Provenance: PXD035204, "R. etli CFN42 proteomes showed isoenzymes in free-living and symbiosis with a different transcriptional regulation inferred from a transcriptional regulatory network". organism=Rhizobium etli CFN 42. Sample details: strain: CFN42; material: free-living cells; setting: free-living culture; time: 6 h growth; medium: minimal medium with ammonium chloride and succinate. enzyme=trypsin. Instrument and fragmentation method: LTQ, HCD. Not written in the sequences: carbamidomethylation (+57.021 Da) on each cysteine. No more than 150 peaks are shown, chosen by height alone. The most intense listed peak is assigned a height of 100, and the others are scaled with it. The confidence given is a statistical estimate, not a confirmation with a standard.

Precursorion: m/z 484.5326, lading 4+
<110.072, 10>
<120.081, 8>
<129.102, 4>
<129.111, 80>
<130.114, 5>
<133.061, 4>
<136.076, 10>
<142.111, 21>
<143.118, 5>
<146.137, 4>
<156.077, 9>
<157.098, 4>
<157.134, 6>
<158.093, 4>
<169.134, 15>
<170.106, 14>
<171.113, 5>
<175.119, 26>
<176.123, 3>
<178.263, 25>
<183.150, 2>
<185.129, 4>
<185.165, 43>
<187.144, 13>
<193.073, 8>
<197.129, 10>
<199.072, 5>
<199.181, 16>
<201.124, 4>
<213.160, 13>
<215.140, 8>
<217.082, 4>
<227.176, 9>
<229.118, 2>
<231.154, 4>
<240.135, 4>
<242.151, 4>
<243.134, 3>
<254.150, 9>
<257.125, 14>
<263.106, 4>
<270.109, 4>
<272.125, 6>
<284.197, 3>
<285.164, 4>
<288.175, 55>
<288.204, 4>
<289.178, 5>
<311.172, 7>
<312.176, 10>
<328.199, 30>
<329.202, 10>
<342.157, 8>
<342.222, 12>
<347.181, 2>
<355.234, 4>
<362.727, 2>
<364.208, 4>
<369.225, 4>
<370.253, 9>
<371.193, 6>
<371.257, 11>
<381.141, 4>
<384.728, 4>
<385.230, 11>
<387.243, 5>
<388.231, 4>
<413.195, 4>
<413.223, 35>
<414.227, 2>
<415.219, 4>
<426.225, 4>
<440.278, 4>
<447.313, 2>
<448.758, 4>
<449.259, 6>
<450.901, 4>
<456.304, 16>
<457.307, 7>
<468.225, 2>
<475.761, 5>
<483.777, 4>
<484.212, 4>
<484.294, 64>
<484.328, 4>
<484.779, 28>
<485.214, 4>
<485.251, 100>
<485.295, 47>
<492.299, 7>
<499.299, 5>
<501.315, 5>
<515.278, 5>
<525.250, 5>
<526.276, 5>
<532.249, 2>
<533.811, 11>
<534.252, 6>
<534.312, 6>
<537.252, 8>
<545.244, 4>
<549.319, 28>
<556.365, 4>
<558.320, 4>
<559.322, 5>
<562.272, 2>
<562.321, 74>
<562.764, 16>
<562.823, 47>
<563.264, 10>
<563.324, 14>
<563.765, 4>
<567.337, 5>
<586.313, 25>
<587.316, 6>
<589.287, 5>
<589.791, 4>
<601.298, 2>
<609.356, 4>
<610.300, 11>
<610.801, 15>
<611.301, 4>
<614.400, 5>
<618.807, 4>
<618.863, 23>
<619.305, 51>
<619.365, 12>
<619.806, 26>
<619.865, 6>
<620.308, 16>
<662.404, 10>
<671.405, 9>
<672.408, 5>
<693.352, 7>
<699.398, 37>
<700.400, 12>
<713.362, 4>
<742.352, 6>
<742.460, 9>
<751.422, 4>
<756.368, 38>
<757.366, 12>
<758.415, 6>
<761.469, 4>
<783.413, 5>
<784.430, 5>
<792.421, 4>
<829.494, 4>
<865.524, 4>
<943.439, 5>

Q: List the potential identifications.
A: RLGMGALLGVAQGSVRPPR
Chance of being right: 99%

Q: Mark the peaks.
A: [(158.09, "y1-NH3"), (175.12, "y1"), (176.12, "y1 isotope"), (369.23, "y3"), (384.73, "y7(2+)"), (448.76, "y8(2+)"), (475.76, "y9-NH3(2+)"), (515.28, "b5"), (533.81, "y10(2+)"), (534.31, "y10(2+) isotope"), (558.32, "a6"), (562.32, "y11(2+)"), (562.82, "y11(2+) isotope"), (563.32, "y11(2+) 2nd isotope"), (586.31, "b6"), (587.32, "b6 isotope"), (618.86, "y12(2+)"), (619.37, "y12(2+) isotope"), (619.87, "y12(2+) 2nd isotope"), (671.41, "a7"), (672.41, "a7 isotope"), (699.40, "b7"), (700.40, "b7 isotope"), (751.42, "y7-NH3")]